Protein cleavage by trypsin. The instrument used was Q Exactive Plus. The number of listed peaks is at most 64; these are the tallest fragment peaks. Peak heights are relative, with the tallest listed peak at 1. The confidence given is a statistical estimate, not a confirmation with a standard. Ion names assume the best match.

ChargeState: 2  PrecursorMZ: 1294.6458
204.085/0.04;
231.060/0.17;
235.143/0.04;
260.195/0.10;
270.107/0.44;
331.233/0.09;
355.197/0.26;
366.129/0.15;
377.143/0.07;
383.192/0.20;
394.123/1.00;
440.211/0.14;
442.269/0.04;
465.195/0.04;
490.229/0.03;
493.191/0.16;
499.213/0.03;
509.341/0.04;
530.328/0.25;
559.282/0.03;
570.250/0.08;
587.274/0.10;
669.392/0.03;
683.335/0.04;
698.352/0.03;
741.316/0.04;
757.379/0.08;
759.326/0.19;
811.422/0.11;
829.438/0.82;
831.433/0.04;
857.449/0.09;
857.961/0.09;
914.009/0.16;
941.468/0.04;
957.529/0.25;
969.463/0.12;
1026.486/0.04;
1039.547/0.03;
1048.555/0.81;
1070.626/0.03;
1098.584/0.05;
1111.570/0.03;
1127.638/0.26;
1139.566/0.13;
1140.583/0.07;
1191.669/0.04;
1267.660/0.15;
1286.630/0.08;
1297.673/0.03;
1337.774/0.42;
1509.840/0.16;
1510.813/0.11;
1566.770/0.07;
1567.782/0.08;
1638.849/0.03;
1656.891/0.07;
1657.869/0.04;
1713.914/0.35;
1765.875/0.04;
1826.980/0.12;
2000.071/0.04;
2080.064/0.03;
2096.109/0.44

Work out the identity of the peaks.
{"b2": 231.060, "y2": 260.195, "int(D[Carbamidomethyl]P)": 270.107, "y3": 331.233, "a3": 366.129, "int(GFD[Carbamidomethyl])": 377.143, "int(D[Carbamidomethyl]PL)": 383.192, "b3": 394.123, "int(D[Carbamidomethyl]PLG)": 440.211, "y4-NH3": 442.269, "a4": 465.195, "int(IGFD[Carbamidomethyl])": 490.229, "b4": 493.191, "int(PSDAQ)": 499.213, "int(PLGLK)": 509.341, "y5": 530.328, "int(PSDAQA)": 570.250, "y13 2+": 669.392, "y8-H2O": 811.422, "y8": 829.438, "y16 2+": 857.449, "y17 2+": 914.009, "y9": 957.529, "y20-H2O 2+": 1039.547, "y20 2+": 1048.555, "y10": 1070.626, "y11": 1127.638, "y13": 1337.774, "y14": 1509.840, "y15": 1656.891, "y16": 1713.914, "y17": 1826.980, "y20": 2096.109}

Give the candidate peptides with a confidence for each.
DDYVPGDIGFD[Carbamidomethyl]PLGLKPSDAQALK, 90%